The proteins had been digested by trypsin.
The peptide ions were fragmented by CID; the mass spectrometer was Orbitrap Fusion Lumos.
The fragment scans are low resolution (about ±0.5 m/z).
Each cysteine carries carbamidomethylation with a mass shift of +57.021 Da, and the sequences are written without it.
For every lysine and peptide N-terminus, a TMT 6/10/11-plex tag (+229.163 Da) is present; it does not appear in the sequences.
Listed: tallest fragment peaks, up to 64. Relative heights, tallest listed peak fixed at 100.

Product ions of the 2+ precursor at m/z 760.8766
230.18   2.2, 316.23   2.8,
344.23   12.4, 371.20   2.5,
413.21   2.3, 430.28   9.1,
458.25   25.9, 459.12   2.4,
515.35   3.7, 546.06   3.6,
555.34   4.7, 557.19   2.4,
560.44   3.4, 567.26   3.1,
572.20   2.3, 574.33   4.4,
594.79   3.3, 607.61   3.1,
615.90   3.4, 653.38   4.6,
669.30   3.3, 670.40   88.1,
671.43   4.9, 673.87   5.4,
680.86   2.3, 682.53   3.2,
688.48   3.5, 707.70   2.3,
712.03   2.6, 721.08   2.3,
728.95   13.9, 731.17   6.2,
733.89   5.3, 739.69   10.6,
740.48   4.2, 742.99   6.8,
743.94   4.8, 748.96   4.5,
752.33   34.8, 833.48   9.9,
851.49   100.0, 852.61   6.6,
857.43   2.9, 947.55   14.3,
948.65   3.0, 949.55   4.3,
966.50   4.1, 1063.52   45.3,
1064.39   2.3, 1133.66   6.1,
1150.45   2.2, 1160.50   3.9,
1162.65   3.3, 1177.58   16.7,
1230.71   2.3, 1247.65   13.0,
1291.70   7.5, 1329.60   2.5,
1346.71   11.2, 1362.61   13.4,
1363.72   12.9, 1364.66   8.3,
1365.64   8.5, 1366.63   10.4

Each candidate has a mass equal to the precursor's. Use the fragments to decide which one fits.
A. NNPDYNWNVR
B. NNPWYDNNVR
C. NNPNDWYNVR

Candidate A. Compare the matched b and y ions: 15 for A, 9 for B and 11 for C.

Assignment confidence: 99%
Assignments:
* 316.23 = a1
* 344.23 = b1
* 371.20 = y3-NH3
* 430.28 = a2
* 458.25 = b2
* 459.12 = b2 13C
* 555.34 = b3
* 574.33 = y4
* 653.38 = b4-NH3
* 670.40 = b4
* 688.48 = y5
* 752.33 = prec-H2O++
* 833.48 = b5
* 851.49 = y6
* 852.61 = y6 13C
* 947.55 = b6
* 948.65 = b6 13C
* 949.55 = y7-NH3
* 966.50 = y7
* 1063.52 = y8
* 1064.39 = y8 13C
* 1133.66 = b7
* 1160.50 = y9-NH3
* 1177.58 = y9
* 1230.71 = b8-NH3
* 1247.65 = b8
* 1329.60 = b9-NH3
* 1346.71 = b9